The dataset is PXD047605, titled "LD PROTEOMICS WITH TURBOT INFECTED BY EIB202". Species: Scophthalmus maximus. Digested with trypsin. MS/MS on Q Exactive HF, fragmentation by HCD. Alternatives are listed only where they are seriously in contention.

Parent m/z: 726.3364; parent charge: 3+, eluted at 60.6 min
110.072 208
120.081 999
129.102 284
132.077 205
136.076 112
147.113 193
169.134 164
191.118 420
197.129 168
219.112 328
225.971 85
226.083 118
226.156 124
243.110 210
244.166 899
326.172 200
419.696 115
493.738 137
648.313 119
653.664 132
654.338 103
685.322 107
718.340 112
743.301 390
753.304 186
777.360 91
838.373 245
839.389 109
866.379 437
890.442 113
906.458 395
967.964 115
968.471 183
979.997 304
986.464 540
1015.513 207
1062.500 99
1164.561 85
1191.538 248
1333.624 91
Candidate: none found
Neutral mass: 2175.987 Da